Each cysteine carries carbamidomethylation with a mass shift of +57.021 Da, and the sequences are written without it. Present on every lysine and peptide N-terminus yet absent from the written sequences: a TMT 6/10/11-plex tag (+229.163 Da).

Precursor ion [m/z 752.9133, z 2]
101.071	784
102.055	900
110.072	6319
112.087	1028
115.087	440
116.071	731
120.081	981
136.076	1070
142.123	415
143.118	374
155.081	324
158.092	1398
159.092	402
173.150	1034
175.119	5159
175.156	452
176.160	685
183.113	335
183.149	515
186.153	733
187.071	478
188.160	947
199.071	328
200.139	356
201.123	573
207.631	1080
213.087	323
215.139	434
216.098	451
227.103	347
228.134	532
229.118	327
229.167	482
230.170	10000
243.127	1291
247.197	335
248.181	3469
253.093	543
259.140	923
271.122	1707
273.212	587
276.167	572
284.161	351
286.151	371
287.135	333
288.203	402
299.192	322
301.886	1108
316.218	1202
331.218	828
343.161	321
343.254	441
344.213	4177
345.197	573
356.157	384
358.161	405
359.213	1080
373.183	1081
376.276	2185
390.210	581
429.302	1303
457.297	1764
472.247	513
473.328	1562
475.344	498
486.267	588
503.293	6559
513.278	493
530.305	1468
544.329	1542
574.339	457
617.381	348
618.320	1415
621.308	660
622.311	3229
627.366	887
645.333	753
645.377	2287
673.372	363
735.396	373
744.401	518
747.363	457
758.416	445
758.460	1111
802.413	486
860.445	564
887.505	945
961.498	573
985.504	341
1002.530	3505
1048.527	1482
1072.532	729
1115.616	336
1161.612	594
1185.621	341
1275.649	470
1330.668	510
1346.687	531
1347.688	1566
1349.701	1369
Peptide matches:
#1 NLSTLEDLNTR (99%)
Modified residues: only the fixed ones
Elemental formula: C60[13C]4H110N17[15N]O23
Theoretical neutral mass: 1503.8096 Da
Precursor mass error: +1.6 ppm
Matched intensity: 50%
Backbone bonds with an ion: 10 of 10
Protein match: Dystrophin (Dmd, P11531)
Species: Mus musculus
Specificity: one end was not made by the enzyme
Peaks accounted for: 175.119 [y1] | 276.167 [y2] | 390.210 [y3] | 503.293 [y4] | 618.320 [y5] | 747.363 [y6] | 860.445 [y7] | 961.498 [y8] | 1048.527 [y9] | 1161.612 [y10] | 344.213 [b1] | 457.297 [b2] | 544.329 [b3] | 645.377 [b4] | 758.460 [b5] | 887.505 [b6] | 1002.530 [b7] | 1115.616 [b8] | 158.092 [y1-NH3] | 259.140 [y2-NH3] | 373.183 [y3-NH3] | 486.267 [y4-NH3] | 472.247 [y8-H2O++] | 627.366 [b4-H2O] | 985.504 [b7-NH3] | 316.218 [a1] | 429.302 [a2] | 617.381 [a4] | 744.401 [precursor-NH3++] | 343.161 [int DLN] | 358.161 [int LED] | 102.055 [Imm-E] | 112.087 [Imm-R-NH3] | 230.170 [tag ion]

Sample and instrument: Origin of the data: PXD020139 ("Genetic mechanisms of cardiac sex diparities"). Organism of origin: Mus musculus. The study examines sex differences in mouse heart proteomes across the genetically diverse Collaborative Cross founder strains, in four core genotypes mice separating hormonal from chromosomal effects, and in embryonic day 9.5 hearts. Adult hearts were quantified with TMT 10-plex sets mixing sexes and strains or genotypes; embryonic hearts were analysed label-free. The peptides come from proteins digested with trypsin. For these measurements the instrument was Q Exactive HF and fragmentation was done by HCD.